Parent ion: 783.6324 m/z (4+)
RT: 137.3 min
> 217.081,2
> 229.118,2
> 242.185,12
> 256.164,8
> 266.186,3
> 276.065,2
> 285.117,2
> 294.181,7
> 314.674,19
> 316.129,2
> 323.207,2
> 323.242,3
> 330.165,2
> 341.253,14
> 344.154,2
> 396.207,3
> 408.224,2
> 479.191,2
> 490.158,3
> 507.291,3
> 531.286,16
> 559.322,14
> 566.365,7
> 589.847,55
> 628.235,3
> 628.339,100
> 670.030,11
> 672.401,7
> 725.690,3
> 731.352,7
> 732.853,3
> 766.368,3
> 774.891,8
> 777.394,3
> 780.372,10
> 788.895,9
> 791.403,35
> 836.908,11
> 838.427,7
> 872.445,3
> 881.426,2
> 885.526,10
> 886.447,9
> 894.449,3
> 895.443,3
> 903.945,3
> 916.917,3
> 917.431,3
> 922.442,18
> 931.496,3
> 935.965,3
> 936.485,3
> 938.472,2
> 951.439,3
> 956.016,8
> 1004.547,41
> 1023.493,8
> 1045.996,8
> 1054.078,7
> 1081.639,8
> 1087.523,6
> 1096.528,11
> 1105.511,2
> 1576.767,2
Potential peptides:
#1 C[+57.0215]DVDIRKDLYANIVMSGGTTMYPGIADR - 90%
Mods: carbamidomethylation on C1 | Error: +3.8 ppm | Explained intensity: 44% | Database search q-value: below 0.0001 | Precursor neutral mass: 3130.500 Da
Ion assignments:
> 217.081,2 [unassigned]
> 229.118,2 [internal DI]
> 242.185,12 [unassigned]
> 256.164,8 [unassigned]
> 266.186,3 [unassigned]
> 276.065,2 [b2]
> 285.117,2 [unassigned]
> 294.181,7 [unassigned]
> 314.674,19 [y6²⁺]
> 316.129,2 [unassigned]
> 323.207,2 [unassigned]
> 323.242,3 [unassigned]
> 330.165,2 [unassigned]
> 341.253,14 [unassigned]
> 344.154,2 [y3-NH3]
> 396.207,3 [y7²⁺]
> 408.224,2 [unassigned]
> 479.191,2 [unassigned]
> 490.158,3 [b4]
> 507.291,3 [unassigned]
> 531.286,16 [y5]
> 559.322,14 [unassigned]
> 566.365,7 [unassigned]
> 589.847,55 [unassigned]
> 628.235,3 [unassigned]
> 628.339,100 [y6]
> 670.030,11 [unassigned]
> 672.401,7 [unassigned]
> 725.690,3 [unassigned]
> 731.352,7 [unassigned]
> 732.853,3 [unassigned]
> 766.368,3 [unassigned]
> 774.891,8 [unassigned]
> 777.394,3 [unassigned]
> 780.372,10 [b13-NH3²⁺]
> 788.895,9 [b13²⁺]
> 791.403,35 [y7]
> 836.908,11 [unassigned]
> 838.427,7 [b14²⁺]
> 872.445,3 [unassigned]
> 881.426,2 [unassigned]
> 885.526,10 [unassigned]
> 886.447,9 [unassigned]
> 894.449,3 [unassigned]
> 895.443,3 [unassigned]
> 903.945,3 [b15²⁺]
> 916.917,3 [unassigned]
> 917.431,3 [unassigned]
> 922.442,18 [y8]
> 931.496,3 [unassigned]
> 935.965,3 [unassigned]
> 936.485,3 [unassigned]
> 938.472,2 [unassigned]
> 951.439,3 [unassigned]
> 956.016,8 [unassigned]
> 1004.547,41 [unassigned]
> 1023.493,8 [y9]
> 1045.996,8 [b19-H2O²⁺]
> 1054.078,7 [unassigned]
> 1081.639,8 [unassigned]
> 1087.523,6 [unassigned]
> 1096.528,11 [b20-H2O²⁺]
> 1105.511,2 [unassigned]
> 1576.767,2 [b13]

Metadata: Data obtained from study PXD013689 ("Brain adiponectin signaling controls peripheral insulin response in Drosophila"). Source organism: Drosophila melanogaster. Conditions of this sample: material: whole larvae lysate; extract: anti-Myc immunoprecipitation. For digestion, trypsin was used. Data were collected on Q Exactive.